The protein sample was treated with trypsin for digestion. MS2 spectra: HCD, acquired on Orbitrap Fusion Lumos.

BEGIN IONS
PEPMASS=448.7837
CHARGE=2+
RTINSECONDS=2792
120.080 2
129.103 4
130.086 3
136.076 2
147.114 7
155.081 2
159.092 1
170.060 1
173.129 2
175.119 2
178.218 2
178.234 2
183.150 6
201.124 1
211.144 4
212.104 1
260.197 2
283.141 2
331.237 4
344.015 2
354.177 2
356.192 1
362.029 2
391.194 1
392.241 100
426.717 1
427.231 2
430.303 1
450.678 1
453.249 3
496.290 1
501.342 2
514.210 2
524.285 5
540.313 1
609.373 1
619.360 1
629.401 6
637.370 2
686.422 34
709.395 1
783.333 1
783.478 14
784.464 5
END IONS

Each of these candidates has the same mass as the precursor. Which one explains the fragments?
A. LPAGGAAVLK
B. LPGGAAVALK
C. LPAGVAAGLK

Choose B, LPGGAAVALK. Ion types: b and y; matched: 9 for A, 11 for B and 7 for C.

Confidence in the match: firm, 99%
Identified fragments:
  129.103 y(1)-H2O
  130.086 y(1)-NH3
  147.114 y(1)
  155.081 int. PG
  183.150 a(2)
  211.144 b(2)
  212.104 int. PGG
  260.197 y(2)
  283.141 int. PGGA
  331.237 y(3)
  354.177 int. PGGAA
  392.241 y(9)++
  430.303 y(4)
  453.249 int. PGGAAV
  501.342 y(5)
  609.373 a(8)
  619.360 b(8)-H2O
  629.401 y(7)
  637.370 b(8)
  686.422 y(8)
  783.478 y(9)